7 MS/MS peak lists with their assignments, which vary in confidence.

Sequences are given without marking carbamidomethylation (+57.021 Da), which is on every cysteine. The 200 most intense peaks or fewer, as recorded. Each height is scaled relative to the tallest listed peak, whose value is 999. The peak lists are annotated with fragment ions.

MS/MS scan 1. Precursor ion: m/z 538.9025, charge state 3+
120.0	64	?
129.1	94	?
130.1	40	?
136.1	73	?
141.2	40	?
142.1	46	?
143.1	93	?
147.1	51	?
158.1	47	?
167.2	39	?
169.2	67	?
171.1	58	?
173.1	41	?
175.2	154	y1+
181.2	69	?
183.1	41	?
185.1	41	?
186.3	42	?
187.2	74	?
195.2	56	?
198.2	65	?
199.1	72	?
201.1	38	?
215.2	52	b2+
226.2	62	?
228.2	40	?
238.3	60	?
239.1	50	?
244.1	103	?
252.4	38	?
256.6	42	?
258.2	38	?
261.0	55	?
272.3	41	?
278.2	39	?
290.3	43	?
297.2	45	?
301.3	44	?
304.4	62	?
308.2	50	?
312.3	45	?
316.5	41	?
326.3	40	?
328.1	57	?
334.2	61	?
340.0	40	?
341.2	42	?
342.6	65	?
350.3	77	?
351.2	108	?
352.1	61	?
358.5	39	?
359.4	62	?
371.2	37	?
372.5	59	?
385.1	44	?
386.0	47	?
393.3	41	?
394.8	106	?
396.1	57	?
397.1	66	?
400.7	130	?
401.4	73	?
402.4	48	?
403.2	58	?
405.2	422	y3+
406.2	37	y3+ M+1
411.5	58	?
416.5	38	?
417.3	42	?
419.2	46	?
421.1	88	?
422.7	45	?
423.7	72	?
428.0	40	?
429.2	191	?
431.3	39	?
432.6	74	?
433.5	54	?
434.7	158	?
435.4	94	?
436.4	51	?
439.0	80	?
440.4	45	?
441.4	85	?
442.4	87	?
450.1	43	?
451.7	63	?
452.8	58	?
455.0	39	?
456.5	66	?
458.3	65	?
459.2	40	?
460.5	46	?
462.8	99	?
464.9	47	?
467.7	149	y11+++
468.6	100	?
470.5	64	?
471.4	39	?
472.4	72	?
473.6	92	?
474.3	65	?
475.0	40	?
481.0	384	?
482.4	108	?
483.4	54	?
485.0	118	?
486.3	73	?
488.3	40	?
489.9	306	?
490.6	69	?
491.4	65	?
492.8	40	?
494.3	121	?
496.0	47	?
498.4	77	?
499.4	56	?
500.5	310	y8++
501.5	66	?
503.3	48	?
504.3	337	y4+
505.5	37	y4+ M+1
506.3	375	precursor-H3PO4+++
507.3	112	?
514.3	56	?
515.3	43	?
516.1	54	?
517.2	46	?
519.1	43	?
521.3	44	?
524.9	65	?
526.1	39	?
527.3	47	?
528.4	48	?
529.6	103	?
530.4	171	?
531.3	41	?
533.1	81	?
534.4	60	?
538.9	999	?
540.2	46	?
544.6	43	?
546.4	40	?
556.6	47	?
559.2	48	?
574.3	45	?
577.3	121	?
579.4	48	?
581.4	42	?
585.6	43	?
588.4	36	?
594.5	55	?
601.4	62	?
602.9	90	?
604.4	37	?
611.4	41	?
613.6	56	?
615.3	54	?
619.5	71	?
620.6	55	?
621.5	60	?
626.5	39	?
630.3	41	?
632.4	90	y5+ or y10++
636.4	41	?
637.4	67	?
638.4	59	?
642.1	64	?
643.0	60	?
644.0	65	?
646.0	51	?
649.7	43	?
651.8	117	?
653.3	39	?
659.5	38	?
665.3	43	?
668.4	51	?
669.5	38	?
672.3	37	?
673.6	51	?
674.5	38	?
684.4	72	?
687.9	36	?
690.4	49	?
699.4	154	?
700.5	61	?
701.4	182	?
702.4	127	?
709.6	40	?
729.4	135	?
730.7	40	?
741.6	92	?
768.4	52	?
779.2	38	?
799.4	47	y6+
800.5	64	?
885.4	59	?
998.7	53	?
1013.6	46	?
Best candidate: ITHS(ph)PTVS(ph)QVTER (very likely); or ITHSPT(ph)VS(ph)QVTER (long shot)
The site of the modification is ambiguous.
Elemental formula: C61H105N19O28P2
Explained intensity: 13%
Order not shown by the fragments: I1-T2, H3-P5, T6-V7, S8-Q9, T11-E12

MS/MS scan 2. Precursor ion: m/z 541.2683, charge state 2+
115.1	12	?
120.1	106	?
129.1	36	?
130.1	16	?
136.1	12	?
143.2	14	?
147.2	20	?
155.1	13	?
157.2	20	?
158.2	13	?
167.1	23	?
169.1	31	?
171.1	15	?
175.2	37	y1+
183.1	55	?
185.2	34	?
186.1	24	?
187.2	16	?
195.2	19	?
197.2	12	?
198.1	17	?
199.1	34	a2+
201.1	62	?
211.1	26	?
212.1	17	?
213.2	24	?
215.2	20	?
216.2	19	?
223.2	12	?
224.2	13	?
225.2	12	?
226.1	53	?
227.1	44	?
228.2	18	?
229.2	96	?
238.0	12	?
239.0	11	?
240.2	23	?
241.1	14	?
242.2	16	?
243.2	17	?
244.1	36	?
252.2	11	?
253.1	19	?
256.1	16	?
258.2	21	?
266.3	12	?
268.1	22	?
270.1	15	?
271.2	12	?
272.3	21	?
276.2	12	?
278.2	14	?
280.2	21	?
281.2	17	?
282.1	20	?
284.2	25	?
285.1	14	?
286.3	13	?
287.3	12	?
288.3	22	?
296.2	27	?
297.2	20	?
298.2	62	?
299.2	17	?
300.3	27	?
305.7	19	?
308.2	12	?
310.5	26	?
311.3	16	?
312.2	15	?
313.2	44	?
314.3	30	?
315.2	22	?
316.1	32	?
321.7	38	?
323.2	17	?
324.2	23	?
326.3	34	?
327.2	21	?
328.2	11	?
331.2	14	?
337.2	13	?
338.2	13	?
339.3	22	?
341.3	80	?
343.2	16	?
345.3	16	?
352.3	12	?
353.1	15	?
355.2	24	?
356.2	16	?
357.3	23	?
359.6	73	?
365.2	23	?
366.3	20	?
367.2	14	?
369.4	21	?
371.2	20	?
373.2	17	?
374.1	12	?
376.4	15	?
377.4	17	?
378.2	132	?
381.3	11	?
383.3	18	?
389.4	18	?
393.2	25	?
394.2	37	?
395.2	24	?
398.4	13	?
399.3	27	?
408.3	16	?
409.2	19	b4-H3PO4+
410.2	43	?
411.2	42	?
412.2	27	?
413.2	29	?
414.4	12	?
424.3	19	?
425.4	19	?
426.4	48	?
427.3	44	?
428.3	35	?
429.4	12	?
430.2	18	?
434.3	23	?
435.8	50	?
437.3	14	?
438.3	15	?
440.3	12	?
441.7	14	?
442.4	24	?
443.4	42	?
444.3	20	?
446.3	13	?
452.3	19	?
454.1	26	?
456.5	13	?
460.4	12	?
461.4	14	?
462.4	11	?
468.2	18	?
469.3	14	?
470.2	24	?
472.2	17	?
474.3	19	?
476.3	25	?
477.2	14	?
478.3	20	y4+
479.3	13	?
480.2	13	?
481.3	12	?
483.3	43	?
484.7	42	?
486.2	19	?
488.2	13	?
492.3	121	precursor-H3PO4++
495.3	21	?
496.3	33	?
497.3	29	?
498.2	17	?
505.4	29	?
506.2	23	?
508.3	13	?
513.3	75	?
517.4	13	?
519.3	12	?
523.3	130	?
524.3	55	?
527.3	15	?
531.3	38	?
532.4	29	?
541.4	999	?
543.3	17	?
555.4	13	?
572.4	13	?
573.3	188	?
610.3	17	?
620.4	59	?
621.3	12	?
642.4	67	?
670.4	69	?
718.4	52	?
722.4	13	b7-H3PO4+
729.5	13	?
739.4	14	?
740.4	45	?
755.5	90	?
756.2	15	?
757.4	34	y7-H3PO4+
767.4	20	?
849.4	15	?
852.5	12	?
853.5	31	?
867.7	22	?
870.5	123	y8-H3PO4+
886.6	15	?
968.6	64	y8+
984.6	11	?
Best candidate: LIIS(ph)PTDSR (very likely); or LIISPTDS(ph)R (long shot)
The site of the modification is ambiguous.
Elemental formula: C43H77N12O18P
Explained intensity: 7%
Order not shown by the fragments: I2-P5, T6-S8

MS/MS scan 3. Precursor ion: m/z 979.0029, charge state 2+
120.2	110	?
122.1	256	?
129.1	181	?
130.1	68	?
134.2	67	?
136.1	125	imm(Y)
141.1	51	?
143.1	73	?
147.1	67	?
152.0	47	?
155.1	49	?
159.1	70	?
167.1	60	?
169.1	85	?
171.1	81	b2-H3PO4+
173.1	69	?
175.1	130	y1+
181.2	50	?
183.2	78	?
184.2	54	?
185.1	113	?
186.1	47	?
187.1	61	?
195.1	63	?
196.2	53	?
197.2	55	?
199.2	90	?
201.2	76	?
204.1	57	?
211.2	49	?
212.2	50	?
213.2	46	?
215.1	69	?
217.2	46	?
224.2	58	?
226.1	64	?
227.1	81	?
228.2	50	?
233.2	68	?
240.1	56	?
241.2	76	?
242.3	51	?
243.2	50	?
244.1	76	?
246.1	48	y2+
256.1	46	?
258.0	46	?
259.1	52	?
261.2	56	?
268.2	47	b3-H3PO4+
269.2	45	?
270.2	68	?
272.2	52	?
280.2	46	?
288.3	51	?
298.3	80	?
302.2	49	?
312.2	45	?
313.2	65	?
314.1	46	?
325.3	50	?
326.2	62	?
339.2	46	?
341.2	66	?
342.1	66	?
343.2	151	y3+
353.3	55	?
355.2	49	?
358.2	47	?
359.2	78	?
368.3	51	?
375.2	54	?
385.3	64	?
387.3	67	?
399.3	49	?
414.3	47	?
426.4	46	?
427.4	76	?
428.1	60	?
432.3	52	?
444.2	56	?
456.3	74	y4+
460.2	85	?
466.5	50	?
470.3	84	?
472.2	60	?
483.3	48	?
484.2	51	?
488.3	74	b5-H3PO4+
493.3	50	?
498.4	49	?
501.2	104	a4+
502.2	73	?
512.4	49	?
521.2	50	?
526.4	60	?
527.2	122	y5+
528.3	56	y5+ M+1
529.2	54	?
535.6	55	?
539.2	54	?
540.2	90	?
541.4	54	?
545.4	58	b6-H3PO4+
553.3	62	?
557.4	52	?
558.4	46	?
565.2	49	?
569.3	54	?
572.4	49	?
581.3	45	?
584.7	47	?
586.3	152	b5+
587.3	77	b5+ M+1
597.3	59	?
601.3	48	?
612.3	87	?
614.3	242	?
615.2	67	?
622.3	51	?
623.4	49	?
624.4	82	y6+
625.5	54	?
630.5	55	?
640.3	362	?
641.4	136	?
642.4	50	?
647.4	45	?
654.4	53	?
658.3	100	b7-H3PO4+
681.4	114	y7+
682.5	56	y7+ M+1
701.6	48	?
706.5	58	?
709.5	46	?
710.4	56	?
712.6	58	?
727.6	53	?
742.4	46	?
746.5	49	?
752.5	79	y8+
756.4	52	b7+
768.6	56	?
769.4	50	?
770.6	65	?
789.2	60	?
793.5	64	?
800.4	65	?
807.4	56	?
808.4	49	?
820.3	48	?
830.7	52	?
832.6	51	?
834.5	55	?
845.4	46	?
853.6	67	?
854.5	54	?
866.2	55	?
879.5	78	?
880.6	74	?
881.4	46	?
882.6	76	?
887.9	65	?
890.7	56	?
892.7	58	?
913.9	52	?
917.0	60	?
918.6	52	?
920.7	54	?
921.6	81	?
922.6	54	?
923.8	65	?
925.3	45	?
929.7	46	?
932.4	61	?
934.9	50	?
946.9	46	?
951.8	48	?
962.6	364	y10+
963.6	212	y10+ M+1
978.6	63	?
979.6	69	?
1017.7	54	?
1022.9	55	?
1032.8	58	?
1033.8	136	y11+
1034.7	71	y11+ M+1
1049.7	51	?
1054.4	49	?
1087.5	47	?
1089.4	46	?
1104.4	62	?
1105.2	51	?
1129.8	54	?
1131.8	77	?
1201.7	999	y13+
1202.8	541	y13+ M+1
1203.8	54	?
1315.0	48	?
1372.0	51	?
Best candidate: TS(ph)PYGGLPAAPLAGPALPAR (very likely); or T(ph)SPYGGLPAAPLAGPALPAR (long shot)
The site of the modification is ambiguous.
Elemental formula: C86H138N23O27P
Explained intensity: 27%
Order not shown by the fragments: T1-G5, G6-L7, P8-A9, P11-L12

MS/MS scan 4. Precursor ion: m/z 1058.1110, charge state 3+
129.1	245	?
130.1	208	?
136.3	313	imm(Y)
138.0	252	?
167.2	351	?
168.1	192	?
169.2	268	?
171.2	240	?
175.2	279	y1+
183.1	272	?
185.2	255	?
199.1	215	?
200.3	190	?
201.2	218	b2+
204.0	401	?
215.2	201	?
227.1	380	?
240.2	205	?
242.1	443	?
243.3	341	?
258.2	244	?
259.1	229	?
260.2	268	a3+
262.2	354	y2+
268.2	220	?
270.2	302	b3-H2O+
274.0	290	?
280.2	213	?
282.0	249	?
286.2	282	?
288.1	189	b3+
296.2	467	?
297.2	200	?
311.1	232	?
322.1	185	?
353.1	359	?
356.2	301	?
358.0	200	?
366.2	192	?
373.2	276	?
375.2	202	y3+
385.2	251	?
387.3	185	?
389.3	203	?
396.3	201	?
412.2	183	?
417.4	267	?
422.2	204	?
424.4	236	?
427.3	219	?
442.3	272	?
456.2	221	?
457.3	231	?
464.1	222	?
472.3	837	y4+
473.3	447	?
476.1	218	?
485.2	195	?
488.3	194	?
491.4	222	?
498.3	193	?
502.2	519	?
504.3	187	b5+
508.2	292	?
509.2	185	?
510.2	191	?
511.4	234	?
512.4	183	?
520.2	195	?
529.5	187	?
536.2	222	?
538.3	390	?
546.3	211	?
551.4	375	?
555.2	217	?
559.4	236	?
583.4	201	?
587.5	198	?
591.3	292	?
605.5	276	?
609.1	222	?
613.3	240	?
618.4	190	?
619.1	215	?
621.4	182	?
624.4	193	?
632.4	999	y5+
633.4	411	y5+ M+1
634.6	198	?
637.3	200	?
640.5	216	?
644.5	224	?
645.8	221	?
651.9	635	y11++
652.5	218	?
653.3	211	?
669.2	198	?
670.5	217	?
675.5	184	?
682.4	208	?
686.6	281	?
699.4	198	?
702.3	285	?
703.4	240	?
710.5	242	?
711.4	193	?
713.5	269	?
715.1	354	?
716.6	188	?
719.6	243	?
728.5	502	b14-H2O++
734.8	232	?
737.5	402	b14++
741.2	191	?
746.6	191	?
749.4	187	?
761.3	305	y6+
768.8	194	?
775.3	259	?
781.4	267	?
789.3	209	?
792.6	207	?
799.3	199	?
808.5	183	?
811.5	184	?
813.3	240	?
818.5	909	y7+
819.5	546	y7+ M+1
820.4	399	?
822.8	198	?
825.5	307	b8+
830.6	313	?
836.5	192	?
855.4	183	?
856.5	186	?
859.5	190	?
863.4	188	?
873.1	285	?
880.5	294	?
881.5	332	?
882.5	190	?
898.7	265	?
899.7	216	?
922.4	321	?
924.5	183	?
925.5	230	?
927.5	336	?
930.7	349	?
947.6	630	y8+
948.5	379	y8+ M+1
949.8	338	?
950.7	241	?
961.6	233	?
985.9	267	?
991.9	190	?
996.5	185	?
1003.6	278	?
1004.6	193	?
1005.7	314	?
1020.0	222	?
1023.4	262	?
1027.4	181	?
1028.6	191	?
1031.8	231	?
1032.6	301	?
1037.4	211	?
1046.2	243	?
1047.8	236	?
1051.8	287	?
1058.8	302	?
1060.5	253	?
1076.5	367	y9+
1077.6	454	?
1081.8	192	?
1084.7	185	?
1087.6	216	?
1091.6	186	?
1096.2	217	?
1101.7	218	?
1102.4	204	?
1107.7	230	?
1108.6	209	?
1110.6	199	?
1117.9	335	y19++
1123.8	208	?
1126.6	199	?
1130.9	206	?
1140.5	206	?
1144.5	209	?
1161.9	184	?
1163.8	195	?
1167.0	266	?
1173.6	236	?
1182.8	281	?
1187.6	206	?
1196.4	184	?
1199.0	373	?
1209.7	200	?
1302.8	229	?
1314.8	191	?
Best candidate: ISSESFSSLGSDYLETS(ph)PEEEGECPLSR (long shot); or ISSES(ph)FSSLGSDYLETSPEEEGECPLSR (long shot); or IS(ph)SESFSSLGSDYLETSPEEEGECPLSR (long shot); or ISSESFS(ph)SLGSDYLETSPEEEGECPLSR (long shot)
The site of the modification is ambiguous.

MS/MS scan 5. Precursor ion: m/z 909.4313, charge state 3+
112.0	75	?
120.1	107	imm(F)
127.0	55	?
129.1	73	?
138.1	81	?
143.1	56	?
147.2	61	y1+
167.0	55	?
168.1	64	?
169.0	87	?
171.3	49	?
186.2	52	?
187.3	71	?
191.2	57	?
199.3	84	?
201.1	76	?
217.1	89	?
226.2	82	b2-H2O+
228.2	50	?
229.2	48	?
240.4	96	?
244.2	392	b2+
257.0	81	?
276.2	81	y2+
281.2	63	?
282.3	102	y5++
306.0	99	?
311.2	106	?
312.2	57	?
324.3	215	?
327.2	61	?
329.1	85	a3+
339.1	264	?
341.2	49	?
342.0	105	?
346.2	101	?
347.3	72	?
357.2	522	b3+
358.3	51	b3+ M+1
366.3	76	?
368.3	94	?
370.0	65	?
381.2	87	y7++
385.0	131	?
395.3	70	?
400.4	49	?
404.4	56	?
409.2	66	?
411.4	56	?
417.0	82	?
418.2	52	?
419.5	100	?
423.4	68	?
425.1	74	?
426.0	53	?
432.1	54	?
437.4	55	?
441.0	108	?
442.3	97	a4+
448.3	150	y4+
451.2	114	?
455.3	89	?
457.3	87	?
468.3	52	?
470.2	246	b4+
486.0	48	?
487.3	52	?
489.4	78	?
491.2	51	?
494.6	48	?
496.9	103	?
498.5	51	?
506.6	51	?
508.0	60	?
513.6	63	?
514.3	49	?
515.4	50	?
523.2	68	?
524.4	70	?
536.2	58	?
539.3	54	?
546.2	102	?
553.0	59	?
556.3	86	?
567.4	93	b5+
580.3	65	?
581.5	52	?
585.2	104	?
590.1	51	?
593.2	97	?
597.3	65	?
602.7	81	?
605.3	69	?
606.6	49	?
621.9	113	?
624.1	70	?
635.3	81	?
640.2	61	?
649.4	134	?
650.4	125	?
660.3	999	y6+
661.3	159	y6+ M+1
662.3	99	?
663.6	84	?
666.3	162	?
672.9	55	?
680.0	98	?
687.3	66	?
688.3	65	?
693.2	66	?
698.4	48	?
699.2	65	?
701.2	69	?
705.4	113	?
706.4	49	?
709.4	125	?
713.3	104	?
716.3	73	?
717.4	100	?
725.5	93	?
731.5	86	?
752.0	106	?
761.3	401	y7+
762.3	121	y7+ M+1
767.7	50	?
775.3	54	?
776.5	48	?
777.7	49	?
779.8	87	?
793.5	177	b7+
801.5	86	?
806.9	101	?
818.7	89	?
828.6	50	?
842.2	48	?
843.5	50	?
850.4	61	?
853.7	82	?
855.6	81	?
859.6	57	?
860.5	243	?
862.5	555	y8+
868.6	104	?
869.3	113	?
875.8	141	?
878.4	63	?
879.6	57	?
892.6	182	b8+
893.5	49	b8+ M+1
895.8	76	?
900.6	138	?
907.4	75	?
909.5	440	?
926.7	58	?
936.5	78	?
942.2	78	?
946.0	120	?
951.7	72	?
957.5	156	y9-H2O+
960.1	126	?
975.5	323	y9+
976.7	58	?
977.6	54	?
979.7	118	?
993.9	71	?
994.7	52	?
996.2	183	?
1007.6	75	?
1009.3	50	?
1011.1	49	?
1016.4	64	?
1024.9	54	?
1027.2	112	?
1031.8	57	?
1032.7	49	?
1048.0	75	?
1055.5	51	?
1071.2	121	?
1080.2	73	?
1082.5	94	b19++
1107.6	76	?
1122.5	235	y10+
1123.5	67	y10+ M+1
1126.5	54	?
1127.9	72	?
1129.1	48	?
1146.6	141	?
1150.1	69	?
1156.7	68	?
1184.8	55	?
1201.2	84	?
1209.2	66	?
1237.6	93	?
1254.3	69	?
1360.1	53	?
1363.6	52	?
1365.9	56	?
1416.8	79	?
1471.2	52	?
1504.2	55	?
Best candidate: ENIIPLLVTSNS(ph)DQFLTTPDGDEK (toss-up); or ENIIPLLVTS(ph)NSDQFLTTPDGDEK (toss-up); or ENIIPLLVT(ph)SNSDQFLTTPDGDEK (long shot)
The site of the modification is ambiguous.

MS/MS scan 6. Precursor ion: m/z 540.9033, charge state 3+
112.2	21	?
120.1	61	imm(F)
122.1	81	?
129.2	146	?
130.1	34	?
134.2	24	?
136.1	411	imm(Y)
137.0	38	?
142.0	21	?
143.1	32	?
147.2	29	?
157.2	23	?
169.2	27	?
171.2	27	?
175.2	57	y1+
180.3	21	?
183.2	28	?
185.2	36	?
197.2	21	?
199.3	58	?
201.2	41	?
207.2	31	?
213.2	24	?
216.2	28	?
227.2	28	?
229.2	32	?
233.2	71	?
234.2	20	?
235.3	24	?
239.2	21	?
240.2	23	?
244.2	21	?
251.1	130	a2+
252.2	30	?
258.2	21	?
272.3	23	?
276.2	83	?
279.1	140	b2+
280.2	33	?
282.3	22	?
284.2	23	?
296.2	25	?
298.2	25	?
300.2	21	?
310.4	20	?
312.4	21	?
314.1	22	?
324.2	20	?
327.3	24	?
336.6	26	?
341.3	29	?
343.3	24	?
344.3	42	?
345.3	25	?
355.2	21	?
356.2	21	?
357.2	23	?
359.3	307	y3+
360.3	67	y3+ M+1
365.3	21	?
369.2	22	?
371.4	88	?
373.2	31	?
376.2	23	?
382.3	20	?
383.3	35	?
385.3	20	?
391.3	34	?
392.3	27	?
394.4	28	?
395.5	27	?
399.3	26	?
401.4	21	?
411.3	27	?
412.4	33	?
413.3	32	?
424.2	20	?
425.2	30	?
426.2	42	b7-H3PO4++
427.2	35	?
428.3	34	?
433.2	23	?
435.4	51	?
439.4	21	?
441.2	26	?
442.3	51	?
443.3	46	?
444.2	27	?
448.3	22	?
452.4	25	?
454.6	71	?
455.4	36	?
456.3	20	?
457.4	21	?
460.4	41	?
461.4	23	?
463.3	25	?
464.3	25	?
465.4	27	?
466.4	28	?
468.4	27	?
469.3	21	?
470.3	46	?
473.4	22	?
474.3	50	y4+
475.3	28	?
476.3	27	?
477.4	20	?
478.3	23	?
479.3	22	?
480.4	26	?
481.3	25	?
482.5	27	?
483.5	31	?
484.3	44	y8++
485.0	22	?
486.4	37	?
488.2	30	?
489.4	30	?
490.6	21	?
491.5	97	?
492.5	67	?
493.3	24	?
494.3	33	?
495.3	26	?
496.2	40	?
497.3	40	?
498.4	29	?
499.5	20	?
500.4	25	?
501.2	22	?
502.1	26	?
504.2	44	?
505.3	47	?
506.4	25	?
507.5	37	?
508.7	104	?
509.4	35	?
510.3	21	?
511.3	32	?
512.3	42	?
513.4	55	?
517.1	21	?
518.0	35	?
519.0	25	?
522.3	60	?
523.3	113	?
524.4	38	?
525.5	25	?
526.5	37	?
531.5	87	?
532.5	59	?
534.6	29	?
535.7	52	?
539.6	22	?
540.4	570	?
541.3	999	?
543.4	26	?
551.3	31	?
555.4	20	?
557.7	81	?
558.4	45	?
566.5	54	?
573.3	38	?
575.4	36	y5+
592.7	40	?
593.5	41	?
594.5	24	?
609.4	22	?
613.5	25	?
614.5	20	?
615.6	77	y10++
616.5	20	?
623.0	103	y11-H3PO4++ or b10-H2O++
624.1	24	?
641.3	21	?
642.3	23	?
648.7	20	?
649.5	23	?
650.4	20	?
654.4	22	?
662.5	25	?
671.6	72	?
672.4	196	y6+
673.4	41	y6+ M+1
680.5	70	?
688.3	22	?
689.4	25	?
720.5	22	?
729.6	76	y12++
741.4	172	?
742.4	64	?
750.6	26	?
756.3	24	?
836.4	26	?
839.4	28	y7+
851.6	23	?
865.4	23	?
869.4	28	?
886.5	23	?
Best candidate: YDLDFKS(ph)PTDPSR (near certain)
Elemental formula: C68H102N17O27P
Explained intensity: 19%
Order not shown by the fragments: D4-F5, P11-S12

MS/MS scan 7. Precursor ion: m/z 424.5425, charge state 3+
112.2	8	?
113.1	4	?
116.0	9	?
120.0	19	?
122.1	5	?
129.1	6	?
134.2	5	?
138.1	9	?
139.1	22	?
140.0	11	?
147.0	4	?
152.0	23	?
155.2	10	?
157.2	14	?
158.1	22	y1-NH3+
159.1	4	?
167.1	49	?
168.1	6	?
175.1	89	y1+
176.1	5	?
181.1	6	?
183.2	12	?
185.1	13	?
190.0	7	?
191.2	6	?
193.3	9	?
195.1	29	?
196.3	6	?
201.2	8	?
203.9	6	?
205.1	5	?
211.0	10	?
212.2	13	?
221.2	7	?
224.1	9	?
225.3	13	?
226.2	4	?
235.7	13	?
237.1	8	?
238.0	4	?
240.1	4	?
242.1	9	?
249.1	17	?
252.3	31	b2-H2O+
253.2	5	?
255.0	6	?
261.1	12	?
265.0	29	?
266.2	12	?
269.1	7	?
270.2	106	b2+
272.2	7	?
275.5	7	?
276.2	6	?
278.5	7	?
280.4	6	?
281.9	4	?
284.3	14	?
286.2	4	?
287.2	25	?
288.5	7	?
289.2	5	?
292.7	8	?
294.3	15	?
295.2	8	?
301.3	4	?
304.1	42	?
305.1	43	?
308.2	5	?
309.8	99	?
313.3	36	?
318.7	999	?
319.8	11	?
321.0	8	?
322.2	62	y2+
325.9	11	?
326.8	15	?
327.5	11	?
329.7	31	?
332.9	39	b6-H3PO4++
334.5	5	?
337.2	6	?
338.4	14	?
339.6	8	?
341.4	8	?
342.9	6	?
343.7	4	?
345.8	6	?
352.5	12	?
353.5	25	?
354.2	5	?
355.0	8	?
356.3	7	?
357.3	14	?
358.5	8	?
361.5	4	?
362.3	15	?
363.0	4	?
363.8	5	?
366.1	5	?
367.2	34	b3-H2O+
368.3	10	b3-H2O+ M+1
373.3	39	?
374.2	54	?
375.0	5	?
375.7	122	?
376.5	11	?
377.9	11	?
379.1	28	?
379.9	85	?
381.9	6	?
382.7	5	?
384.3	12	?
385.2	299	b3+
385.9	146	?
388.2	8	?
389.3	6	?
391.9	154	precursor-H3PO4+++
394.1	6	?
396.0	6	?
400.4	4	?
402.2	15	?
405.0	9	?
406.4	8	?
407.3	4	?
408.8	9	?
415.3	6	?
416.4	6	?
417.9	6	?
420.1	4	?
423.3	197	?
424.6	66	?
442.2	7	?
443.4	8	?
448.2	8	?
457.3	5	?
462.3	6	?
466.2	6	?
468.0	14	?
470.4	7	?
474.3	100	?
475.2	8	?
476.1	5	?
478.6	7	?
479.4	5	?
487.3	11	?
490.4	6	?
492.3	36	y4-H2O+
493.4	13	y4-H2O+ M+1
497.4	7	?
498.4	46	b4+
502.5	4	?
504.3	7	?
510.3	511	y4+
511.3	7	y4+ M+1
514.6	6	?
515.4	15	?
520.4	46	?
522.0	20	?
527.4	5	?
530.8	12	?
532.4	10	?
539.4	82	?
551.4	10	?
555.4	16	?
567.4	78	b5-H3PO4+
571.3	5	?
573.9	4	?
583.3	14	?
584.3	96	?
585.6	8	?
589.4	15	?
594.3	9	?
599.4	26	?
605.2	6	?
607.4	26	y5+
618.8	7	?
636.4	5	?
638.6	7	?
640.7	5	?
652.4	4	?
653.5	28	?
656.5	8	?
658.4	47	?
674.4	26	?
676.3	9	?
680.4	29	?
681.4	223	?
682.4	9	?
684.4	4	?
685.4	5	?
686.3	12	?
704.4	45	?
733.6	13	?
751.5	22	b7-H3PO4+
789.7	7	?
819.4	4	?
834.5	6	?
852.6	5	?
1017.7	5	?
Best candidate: RIDIS(ph)PSTFR (near certain)
Elemental formula: C52H87N16O19P
Explained intensity: 28%
Order not shown by the fragments: R1-I2, S7-T8

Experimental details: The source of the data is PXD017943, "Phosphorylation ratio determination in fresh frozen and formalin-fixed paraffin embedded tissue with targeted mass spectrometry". Sample organism: Homo sapiens. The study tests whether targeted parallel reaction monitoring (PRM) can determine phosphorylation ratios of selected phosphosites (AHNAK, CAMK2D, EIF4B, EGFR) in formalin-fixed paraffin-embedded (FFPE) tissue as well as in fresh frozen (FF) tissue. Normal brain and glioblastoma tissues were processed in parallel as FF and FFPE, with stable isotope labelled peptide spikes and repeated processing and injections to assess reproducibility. Tissue sections lysed in Rapigest (FFPE after xylene/ethanol deparaffinisation, 90°C), reduced, alkylated, trypsin digested, spiked with SIL peptides, C18 desalted and Fe-NTA enriched on AssayMAP Bravo; PRM on Orbitrap Fusion Lumos. Measurements were performed with Orbitrap Fusion Lumos as the instrument. Fragments were measured at unit resolution, so match them within 0.5 m/z.